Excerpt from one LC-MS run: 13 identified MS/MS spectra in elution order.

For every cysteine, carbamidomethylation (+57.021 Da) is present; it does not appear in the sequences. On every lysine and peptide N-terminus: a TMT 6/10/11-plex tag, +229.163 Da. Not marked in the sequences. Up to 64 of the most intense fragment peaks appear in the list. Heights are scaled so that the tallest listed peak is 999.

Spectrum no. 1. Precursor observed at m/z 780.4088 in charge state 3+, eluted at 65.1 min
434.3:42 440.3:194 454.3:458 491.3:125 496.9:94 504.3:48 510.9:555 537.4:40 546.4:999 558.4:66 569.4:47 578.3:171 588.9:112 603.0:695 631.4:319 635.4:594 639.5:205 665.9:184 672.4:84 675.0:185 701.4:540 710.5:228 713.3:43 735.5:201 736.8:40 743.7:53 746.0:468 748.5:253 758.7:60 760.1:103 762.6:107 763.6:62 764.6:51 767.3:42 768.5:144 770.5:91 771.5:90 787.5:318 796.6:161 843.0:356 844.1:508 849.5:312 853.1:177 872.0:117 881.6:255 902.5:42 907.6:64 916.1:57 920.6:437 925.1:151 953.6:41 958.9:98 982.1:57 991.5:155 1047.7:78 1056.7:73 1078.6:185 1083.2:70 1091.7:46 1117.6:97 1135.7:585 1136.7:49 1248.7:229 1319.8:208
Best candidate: GPGQGSGHLAIGSAATLGSGGMAR
ID confidence: firm
Peak annotations: 434.3: y(4) | 454.3: b(8)++ | 491.3: y(5) | 510.9: b(9)++ | 546.4: b(10)++ | 569.4: b(4) | 578.3: y(6) | 603.0: b(11)++ | 631.4: b(12)++ | 635.4: y(7) | 675.0: b(13)++ | 701.4: b(14)-H2O++ | 710.5: b(14)++ | 713.3: b(6) | 746.0: b(15)++ | 748.5: y(8) | 770.5: b(7) | 787.5: b(16)-H2O++ | 796.6: b(16)++ | 844.1: b(17)-H2O++ | 849.5: y(9) | 853.1: b(17)++ | 881.6: b(18)++ | 902.5: y(10)-H2O | 907.6: b(8) | 916.1: b(19)-H2O++ | 920.6: y(10) | 925.1: b(19)++ | 953.6: b(20)++ | 982.1: b(21)++ | 991.5: y(11) | 1047.7: b(22)++ | 1078.6: y(12) | 1083.2: b(23)++ | 1091.7: b(10) | 1117.6: y(13)-H2O | 1135.7: y(13) | 1136.7: y(13) 13C | 1248.7: y(14) | 1319.8: y(15)

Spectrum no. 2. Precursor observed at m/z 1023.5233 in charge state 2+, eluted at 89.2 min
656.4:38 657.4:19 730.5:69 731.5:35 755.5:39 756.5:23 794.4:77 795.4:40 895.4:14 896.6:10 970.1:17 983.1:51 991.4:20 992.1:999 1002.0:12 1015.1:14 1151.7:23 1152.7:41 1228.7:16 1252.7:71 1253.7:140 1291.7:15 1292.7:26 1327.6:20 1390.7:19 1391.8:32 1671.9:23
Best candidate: SM(ox)GTGDTPGLEVPSSPLR
ID confidence: good
Peak annotations: 656.4: y(6) | 657.4: y(6) 13C | 755.5: y(7) | 756.5: y(7) 13C | 794.4: b(6) | 795.4: b(6) 13C | 895.4: b(7) | 1151.7: y(11) | 1252.7: y(12) | 1291.7: b(11) | 1390.7: b(12)

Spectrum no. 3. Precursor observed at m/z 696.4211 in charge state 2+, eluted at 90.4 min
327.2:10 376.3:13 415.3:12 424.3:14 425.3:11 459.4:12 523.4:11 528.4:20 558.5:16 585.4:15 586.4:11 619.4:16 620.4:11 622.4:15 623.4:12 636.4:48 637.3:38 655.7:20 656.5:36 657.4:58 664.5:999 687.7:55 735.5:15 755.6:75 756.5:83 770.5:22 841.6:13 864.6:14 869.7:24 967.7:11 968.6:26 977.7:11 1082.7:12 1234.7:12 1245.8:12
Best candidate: NALEIVM(ox)K
ID confidence: good
Peak annotations: 376.3: y(1) | 523.4: y(2) | 622.4: y(3) | 657.4: b(4) | 687.7: prec-H2O++ | 770.5: b(5) | 869.7: b(6)

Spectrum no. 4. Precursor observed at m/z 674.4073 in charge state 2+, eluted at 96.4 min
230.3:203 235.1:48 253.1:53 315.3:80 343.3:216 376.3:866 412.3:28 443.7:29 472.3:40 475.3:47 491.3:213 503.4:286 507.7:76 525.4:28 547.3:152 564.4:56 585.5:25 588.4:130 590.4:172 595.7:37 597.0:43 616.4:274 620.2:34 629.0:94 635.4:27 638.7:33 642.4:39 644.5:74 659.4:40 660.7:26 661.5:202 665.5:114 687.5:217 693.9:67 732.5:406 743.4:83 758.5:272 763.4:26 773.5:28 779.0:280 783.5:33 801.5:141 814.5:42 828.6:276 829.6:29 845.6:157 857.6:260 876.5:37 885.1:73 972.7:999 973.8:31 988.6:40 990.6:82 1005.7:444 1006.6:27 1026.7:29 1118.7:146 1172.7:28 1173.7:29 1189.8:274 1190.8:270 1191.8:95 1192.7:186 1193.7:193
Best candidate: LCIAAVDK
ID confidence: firm
Peak annotations: 315.3: a(1) | 343.3: b(1) | 376.3: y(1) | 475.3: a(2) | 491.3: y(2) | 503.4: b(2) | 588.4: a(3) | 590.4: y(3) | 616.4: b(3) | 644.5: y(4)-NH3 | 661.5: y(4) | 665.5: prec-H2O++ | 687.5: b(4) | 732.5: y(5) | 758.5: b(5) | 828.6: y(6)-NH3 | 845.6: y(6) | 857.6: b(6) | 972.7: b(7) | 973.8: b(7) 13C | 988.6: y(7)-NH3 | 1005.7: y(7) | 1006.6: y(7) 13C

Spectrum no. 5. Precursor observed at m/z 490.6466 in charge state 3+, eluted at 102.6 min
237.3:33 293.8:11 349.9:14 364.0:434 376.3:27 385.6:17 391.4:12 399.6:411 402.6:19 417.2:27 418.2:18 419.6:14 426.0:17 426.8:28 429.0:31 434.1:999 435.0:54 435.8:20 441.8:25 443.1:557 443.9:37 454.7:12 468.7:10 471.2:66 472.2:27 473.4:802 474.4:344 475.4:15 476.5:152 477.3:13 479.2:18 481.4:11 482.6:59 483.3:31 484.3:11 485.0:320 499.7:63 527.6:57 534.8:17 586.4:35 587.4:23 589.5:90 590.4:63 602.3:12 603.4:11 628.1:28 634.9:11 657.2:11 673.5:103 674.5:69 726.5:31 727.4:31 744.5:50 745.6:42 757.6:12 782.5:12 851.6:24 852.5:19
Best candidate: FVIHASLPK
ID confidence: firm
Peak annotations: 237.3: y(2)++ | 364.0: b(4)++ | 376.3: y(1) | 399.6: b(5)++ | 443.1: b(6)++ | 473.4: y(2) | 474.4: y(2) 13C | 476.5: b(2) | 485.0: prec-H2O+++ | 586.4: y(3) | 589.5: b(3) | 673.5: y(4) | 726.5: b(4) | 744.5: y(5)

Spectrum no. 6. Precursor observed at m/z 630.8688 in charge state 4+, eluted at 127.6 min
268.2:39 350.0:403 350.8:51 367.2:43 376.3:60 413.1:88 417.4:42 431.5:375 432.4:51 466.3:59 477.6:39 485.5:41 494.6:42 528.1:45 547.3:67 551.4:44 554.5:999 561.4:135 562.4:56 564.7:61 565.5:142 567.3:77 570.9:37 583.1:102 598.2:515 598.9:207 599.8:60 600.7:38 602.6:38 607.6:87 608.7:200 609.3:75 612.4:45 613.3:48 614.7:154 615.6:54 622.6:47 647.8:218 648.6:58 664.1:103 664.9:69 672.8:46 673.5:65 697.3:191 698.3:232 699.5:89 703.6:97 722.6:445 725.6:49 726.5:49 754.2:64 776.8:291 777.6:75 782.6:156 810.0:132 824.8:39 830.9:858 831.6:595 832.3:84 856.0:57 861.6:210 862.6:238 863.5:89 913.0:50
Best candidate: AFLHYPGLVVPQPQRPDK
ID confidence: firm
Peak annotations: 350.0: b(4)++ | 376.3: y(1) | 431.5: b(5)++ | 561.4: b(3) | 562.4: b(3) 13C | 598.2: y(8)++ | 608.7: y(14)+++ | 614.7: b(9)++ | 647.8: y(9)++ | 664.1: b(10)++ | 697.3: y(10)++ | 698.3: b(4) | 703.6: b(11)-H2O++ | 726.5: y(4)-H2O | 776.8: b(12)++ | 830.9: y(13)++ | 861.6: b(5)

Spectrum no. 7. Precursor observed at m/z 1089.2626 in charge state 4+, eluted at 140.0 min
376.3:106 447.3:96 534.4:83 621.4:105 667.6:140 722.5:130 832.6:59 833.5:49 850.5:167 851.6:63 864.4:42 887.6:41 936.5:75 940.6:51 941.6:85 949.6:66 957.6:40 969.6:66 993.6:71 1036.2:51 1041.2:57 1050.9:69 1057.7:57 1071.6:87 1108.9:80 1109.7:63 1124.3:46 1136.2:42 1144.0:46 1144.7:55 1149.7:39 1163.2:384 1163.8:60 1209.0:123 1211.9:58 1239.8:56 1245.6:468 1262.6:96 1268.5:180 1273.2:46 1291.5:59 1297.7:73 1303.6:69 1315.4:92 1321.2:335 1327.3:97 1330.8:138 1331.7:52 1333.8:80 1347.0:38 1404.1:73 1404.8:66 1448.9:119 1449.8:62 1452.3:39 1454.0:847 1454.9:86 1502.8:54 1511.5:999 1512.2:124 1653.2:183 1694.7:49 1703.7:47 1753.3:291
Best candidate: ADCPPGNPAPTSNHGPDATEAEEDFVDPWTVQTSSAK
ID confidence: firm
Peak annotations: 376.3: y(1) | 447.3: y(2) | 534.4: y(3) | 621.4: y(4) | 667.6: y(10)++ | 722.5: y(5) | 832.6: y(6)-H2O | 850.5: y(6) | 851.6: y(6) 13C | 941.6: b(7) | 949.6: y(7) | 993.6: b(18)++ | 1144.0: b(21)++ | 1209.0: b(22)++ | 1273.2: b(23)++ | 1330.8: b(24)++ | 1333.8: y(10) | 1404.1: b(25)++ | 1448.9: y(11) | 1449.8: y(11) 13C | 1454.0: b(26)++ | 1511.5: b(27)++ | 1653.2: b(29)++

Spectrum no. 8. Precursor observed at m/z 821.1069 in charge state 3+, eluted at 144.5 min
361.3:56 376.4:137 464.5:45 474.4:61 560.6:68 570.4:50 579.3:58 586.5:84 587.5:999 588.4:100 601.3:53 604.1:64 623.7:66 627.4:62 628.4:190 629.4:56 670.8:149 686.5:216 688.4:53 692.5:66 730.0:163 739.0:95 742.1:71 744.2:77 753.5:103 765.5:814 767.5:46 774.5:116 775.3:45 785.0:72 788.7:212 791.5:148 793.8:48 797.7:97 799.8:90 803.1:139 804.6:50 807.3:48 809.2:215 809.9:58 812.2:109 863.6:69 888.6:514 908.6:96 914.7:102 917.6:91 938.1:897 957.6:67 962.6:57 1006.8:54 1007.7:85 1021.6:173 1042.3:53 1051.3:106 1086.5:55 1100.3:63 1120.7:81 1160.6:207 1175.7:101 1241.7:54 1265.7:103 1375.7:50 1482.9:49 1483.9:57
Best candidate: LMPENPTYAETAVEVPNK
ID confidence: good
Peak annotations: 376.4: y(1) | 474.4: b(2) | 570.4: y(3)-NH3 | 587.5: y(3) | 588.4: y(3) 13C | 686.5: y(4) | 688.4: b(10)++ | 730.0: b(11)-H2O++ | 739.0: b(11)++ | 765.5: b(12)-H2O++ | 774.5: b(12)++ | 888.6: b(14)++ | 914.7: y(6) | 938.1: b(15)++ | 1051.3: y(17)-H2O++ | 1175.7: b(8) | 1375.7: b(10)

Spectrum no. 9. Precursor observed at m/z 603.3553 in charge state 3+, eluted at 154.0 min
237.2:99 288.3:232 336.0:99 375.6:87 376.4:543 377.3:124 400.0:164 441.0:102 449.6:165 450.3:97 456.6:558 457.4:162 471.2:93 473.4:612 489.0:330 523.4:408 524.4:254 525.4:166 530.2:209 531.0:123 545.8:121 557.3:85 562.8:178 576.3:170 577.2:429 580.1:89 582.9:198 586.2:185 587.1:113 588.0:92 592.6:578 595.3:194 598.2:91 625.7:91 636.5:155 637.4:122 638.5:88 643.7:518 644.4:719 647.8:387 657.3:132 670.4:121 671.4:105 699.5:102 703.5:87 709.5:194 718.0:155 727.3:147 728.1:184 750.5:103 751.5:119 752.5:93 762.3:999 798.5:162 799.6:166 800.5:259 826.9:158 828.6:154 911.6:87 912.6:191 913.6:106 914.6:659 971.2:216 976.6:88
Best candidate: AQQLQIFNLM(ox)K
ID confidence: good
Peak annotations: 376.4: y(1) | 377.3: y(1) 13C | 400.0: b(5)++ | 449.6: y(5)++ | 456.6: b(6)++ | 523.4: y(2) | 530.2: b(7)++ | 557.3: b(3) | 636.5: y(3) | 643.7: b(9)++ | 670.4: b(4) | 750.5: y(4) | 798.5: b(5) | 911.6: b(6)

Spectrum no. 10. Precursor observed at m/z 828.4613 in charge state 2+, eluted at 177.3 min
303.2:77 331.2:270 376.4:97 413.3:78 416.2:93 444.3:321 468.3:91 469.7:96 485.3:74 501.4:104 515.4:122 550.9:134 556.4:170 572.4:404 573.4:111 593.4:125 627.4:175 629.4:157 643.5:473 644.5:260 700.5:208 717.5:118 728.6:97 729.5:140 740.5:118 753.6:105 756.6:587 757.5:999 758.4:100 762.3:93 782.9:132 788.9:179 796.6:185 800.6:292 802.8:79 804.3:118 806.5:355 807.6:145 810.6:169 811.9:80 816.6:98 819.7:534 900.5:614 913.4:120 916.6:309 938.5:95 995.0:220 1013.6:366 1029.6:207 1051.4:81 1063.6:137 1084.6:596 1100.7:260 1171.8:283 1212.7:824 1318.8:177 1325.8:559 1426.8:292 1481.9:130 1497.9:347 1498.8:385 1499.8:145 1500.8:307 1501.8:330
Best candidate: TIQAICIAAFYR
ID confidence: firm
Peak annotations: 303.2: a(1) | 331.2: b(1) | 416.2: a(2) | 444.3: b(2) | 468.3: y(3)-NH3 | 485.3: y(3) | 556.4: y(4) | 572.4: b(3) | 573.4: b(3) 13C | 627.4: y(5) | 643.5: b(4) | 644.5: b(4) 13C | 728.6: a(5) | 740.5: y(6) | 756.6: b(5) | 819.7: prec-H2O++ | 900.5: y(7) | 916.6: b(6) | 1013.6: y(8) | 1029.6: b(7) | 1084.6: y(9) | 1100.7: b(8) | 1171.8: b(9) | 1212.7: y(10) | 1318.8: b(10) | 1325.8: y(11) | 1481.9: b(11)

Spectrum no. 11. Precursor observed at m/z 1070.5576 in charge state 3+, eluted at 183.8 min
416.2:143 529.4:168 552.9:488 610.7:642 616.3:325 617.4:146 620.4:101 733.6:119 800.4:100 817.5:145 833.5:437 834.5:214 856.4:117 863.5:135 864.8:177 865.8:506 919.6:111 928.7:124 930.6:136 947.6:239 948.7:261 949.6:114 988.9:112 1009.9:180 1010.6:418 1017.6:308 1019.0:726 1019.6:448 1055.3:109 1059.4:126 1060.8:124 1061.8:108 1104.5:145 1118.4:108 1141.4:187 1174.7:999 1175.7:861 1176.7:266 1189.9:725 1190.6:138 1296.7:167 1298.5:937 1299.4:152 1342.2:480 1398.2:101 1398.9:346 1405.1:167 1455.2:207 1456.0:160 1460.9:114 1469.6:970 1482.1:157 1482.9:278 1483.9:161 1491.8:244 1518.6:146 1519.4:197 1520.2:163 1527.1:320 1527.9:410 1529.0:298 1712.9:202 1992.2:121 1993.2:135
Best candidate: GELSPSFLNPPLPPSIDDRDLSTEEVR
ID confidence: firm
Peak annotations: 416.2: b(2) | 529.4: b(3) | 552.9: y(9)++ | 616.3: b(4) | 617.4: b(4) 13C | 800.4: b(6) | 833.5: y(7) | 834.5: y(7) 13C | 865.8: y(23)+++ | 919.6: a(7) | 947.6: b(7) | 948.7: y(8) | 949.6: y(8) 13C | 1019.0: y(18)++ | 1060.8: b(8) | 1104.5: y(9) | 1174.7: b(9) | 1175.7: b(9) 13C | 1398.2: y(25)++ | 1518.6: b(26)++

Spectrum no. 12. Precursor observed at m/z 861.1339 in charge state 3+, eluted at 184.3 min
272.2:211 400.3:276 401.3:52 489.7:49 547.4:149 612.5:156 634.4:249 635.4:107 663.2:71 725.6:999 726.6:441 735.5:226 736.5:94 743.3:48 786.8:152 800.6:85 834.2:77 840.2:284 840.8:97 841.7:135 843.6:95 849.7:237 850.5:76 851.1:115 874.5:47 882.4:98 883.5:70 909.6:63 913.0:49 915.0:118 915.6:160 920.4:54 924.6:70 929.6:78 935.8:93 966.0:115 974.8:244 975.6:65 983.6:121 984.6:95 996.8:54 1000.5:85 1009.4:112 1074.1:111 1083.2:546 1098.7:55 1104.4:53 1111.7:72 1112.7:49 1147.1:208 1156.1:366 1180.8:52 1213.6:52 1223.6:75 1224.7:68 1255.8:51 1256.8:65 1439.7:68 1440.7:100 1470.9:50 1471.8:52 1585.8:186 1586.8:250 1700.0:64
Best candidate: VLGIIPSSTGTSQQTFTSFQPR
ID confidence: firm
Peak annotations: 272.2: y(2) | 400.3: y(3) | 401.3: y(3) 13C | 547.4: y(4) | 612.5: b(4) | 634.4: y(5) | 635.4: y(5) 13C | 663.2: b(12)-H2O++ | 725.6: b(5) | 726.6: b(5) 13C | 735.5: y(6) | 736.5: y(6) 13C | 841.7: b(15)-H2O++ | 882.4: y(7) | 883.5: y(7) 13C | 909.6: b(7) | 915.0: b(16)-H2O++ | 974.8: b(17)++ | 983.6: y(8) | 984.6: y(8) 13C | 996.8: b(8) | 1111.7: y(9) | 1112.7: y(9) 13C | 1156.1: b(20)++ | 1255.8: b(11) | 1470.9: b(13) | 1471.8: b(13) 13C | 1585.8: y(14) | 1700.0: b(15)

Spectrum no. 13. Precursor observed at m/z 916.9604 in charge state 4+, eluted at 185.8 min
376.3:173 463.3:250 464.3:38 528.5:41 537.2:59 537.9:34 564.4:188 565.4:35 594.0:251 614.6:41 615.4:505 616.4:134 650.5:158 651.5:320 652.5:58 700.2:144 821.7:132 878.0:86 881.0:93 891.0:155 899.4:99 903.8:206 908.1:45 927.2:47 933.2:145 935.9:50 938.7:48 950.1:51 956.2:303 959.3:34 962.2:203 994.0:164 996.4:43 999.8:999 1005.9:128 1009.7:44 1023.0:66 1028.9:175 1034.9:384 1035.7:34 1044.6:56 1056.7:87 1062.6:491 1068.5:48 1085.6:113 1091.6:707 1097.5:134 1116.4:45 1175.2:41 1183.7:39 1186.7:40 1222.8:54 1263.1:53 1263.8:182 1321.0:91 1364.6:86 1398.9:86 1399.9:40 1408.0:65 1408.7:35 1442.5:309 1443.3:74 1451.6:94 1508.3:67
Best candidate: CIIDNNNLLVNELDFADHGQDSSSLSTSK
ID confidence: firm
Peak annotations: 376.3: y(1) | 463.3: y(2) | 464.3: y(2) 13C | 564.4: y(3) | 565.4: y(3) 13C | 650.5: b(9)++ | 651.5: y(4) | 652.5: y(4) 13C | 878.0: b(13)++ | 938.7: y(7) | 956.2: y(16)++ | 1044.6: b(16)++ | 1183.7: y(20)++ | 1186.7: b(8) | 1263.1: b(20)++ | 1321.0: b(21)++ | 1364.6: b(22)++ | 1398.9: b(10) or b(23)-H2O++ | 1451.6: b(24)++

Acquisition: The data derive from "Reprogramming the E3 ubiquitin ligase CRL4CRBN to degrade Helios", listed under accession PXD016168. Taxon: Homo sapiens. Recorded for this sample: run type: fraction series; strain: Jurkat; material: cells; health: T-cell acute lymphoblastic leukemia cell line; time: 4 hours; tmt channels: vehicle (DMSO) x3, ALV1 1 µM, ALV2 1 µM; fraction: 16. For digestion, trypsin was used. Measured on Orbitrap Fusion Lumos (CID). Expect fragment mass errors of up to 0.5 m/z.